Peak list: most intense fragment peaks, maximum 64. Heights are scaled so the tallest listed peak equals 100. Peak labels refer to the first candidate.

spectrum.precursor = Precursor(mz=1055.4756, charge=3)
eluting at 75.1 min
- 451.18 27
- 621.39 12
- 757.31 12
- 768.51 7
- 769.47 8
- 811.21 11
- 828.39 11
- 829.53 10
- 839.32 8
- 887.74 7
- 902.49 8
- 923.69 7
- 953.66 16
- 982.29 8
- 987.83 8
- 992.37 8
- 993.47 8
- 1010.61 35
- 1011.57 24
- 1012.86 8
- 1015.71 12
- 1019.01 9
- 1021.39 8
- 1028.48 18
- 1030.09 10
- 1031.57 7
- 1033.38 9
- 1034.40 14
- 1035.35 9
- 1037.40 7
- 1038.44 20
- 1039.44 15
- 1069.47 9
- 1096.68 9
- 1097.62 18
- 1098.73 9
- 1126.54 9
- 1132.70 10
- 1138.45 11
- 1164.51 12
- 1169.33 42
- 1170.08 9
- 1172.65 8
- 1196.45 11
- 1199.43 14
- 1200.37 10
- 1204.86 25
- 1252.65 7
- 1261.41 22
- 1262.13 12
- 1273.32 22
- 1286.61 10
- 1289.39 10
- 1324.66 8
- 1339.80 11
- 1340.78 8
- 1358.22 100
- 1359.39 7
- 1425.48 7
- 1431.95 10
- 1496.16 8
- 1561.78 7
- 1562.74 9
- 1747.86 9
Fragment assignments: 451.18 y3 | 621.39 y5 | 757.31 b8 | 768.51 y6 | 828.39 b9 | 839.32 y7 | 987.83 y17^2 | 992.37 y9-18 | 993.47 y9-17 | 1010.61 y9 | 1011.57 y9+i | 1028.48 b11 | 1097.62 b21-18^2 | 1169.33 y20^2 | 1199.43 b23^2 | 1204.86 y21^2 | 1261.41 y22^2 | 1286.61 y11 | 1561.78 b15 | 1747.86 b17
Top hit: NAMNAAALASIYEQIGEMEM[Oxidation]GNAM[Oxidation]GIFER
Certainty: 60%
Other contenders: NAMNAAALASIYEQIGEM[Oxidation]EMGNAM[Oxidation]GIFER, 35%
Observed mass: 3163.405 Da

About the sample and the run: Experimental condition: run type: fraction series; organism: Methanosaeta and Candidatus Velamenicoccus archaeovorus (enrichment culture); material: cells; medium: methanogenic medium with limonene as carbon source; fraction: gel slice 10. The sample was digested using trypsin. Which instrument and fragmentation? LTQ Orbitrap Velos and CID. Fragment m/z values are accurate only to about 0.5.